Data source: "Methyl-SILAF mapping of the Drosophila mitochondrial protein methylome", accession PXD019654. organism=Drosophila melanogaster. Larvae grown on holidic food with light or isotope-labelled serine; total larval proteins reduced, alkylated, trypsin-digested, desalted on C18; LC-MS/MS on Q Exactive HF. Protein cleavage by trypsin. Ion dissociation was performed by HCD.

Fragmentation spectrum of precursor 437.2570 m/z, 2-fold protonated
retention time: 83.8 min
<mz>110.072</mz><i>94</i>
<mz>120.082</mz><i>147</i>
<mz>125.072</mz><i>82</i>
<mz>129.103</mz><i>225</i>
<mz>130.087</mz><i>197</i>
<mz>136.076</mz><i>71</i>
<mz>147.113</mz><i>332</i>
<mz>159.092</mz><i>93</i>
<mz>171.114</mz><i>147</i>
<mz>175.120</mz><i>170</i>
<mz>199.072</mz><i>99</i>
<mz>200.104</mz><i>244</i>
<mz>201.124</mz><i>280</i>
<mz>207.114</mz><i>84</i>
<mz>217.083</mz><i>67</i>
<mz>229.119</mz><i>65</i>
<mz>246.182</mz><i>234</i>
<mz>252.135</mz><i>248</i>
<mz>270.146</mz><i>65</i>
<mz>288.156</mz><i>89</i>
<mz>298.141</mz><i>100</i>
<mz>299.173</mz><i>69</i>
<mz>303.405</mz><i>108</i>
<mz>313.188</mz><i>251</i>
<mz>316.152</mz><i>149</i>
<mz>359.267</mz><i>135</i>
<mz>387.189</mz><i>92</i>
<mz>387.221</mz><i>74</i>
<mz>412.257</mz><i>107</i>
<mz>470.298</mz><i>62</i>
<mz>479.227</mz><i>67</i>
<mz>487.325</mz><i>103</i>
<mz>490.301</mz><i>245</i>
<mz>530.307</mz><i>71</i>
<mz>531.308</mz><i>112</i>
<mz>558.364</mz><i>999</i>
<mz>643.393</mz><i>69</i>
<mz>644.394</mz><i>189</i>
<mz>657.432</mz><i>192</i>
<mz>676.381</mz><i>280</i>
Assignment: [Formyl]-STVAQIVK
How sure: 85%
Alternative assignments: nothing close
Chemical formula: C38H68N10O13
Calculated monoisotopic mass: 872.4967 Da
Backbone bonds with an ion: 6 of 7
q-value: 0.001
Measured neutral mass: 872.499 Da
Annotation: {"y1-H2O": 129.103, "y1-NH3": 130.087, "y1": 147.113, "internal VA": 171.114, "b2-H2O": 199.072, "internal AQ": 200.104, "internal TV": 201.124, "b2": 217.083, "y2": 246.182, "a3": 288.156, "b3-H2O": 298.141, "internal VAQ": 299.173, "internal AQI": 313.188, "b3": 316.152, "y3": 359.267, "b4": 387.189, "internal VAQI": 412.257, "y4-NH3": 470.298, "y4": 487.325, "y5": 558.364, "y6": 657.432}